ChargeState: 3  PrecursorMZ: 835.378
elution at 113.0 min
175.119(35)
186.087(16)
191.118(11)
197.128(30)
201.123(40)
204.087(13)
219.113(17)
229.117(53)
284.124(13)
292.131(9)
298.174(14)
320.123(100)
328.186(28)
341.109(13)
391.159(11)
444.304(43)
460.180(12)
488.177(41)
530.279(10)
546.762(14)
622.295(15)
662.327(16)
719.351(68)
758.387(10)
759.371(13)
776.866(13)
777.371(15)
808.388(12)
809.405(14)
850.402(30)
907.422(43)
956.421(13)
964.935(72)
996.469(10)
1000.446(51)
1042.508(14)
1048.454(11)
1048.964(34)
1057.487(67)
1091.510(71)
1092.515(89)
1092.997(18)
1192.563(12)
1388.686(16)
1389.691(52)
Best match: GDFANAN[Deamidated]NFDNTYGQVSEDLRR (95%)
Modified residues: deamidation on N7 | Monoisotopic mass: 2503.1000 Da | Explained intensity: 66%
Assignments:
175.119: y1
444.304: y3
530.279: y9++
662.327: y11++
719.351: y12++
776.866: y13++
850.402: y14++
907.422: y15++
964.935: y16++
1000.446: y17++
1057.487: y18++
1092.997: y19++
320.123: b3
391.159: b4
758.387: y6-NH3
1042.508: y9-NH3
956.421: y16-NH3++
1048.454: y18-H2O++
1048.964: y18-NH3++
488.177: b5-NH3
292.131: a3
186.087: internal AN
191.118: internal FA-CO
201.123: internal DL-CO
219.113: internal FA
229.117: internal DL
777.371: y13++ isotope

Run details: Digest: trypsin. For these measurements the instrument was Q Exactive Plus.